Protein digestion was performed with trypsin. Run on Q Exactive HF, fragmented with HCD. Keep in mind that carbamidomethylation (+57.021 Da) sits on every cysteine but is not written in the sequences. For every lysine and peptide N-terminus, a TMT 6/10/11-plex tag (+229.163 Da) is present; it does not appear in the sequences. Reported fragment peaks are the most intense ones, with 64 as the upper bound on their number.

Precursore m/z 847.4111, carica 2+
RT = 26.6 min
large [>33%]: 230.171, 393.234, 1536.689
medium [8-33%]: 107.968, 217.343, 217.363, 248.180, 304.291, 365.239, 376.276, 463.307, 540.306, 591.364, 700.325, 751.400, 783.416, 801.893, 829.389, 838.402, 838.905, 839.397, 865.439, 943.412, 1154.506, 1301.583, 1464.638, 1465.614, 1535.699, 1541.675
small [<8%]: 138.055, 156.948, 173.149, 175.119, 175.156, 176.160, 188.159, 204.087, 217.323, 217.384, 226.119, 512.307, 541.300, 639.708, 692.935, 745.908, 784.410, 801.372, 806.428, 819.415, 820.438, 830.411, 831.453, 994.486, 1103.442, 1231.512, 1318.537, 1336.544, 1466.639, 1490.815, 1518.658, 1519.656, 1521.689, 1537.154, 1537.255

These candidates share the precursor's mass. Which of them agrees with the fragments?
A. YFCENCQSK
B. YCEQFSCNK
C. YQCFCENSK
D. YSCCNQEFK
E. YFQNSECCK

The peptide is YFCENCQSK (A). Matched b and y fragment ions: 16 for A, 4 for B, 6 for C, 4 for D and 6 for E.

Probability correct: 99%
What each peak is: whole tag 230.171, a(1) 365.239, y(1) 376.276, b(1) 393.234, y(2) 463.307, a(2) 512.307, b(2) 540.306, y(3) 591.364, b(3) 700.325, y(4) 751.400, b(4) 829.389, prec-H2O++ 838.402, prec-NH3++ 838.905, y(5) 865.439, b(5) 943.412, y(6) 994.486, b(6) 1103.442, y(7) 1154.506, b(7) 1231.512, y(8) 1301.583, b(8) 1318.537